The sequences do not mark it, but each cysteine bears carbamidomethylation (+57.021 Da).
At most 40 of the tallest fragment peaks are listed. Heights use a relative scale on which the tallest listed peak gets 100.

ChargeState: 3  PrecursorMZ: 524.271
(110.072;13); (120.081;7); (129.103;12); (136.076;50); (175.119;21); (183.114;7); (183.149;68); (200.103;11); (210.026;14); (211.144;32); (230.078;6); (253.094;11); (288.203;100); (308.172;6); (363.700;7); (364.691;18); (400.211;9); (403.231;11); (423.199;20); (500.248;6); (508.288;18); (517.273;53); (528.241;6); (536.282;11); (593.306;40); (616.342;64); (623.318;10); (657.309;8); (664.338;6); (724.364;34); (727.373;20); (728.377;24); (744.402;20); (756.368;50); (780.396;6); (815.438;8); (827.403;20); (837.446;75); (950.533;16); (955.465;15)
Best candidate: AVHDLGYAQVNDIR
Chance of being right: 0.99
Modified residues: none
Elemental formula: C68H107N21O22
Explained intensity: 66%
Organism: Staphylococcus aureus
Measured neutral mass: 1569.791 Da
Order taken from the database: A1-H3
Assigned peaks: y1 175.119 | y2 288.203 | y3 403.231 | y4 517.273 | y5 616.342 | y6 744.402 | y7 815.438 | b3 308.172 | b4 423.199 | b5 536.282 | b6 593.306 | b7 756.368 | b8 827.403 | b9 955.465 | y4-NH3 500.248 | y6-NH3 727.373 | y6-H2O^2+ 363.700 | y11-H2O^2+ 623.318 | a5 508.288 | a7 728.377 | internal AQ 200.103 | internal ND 230.078 | internal HD 253.094 | immonium H 110.072 | immonium Y 136.076

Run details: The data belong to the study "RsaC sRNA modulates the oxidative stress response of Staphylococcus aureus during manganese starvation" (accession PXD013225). The sample was obtained from Staphylococcus aureus. Recorded for this sample: material: cytoplasmic proteins; method: label-free nanoLC-MS/MS. Digestion: trypsin.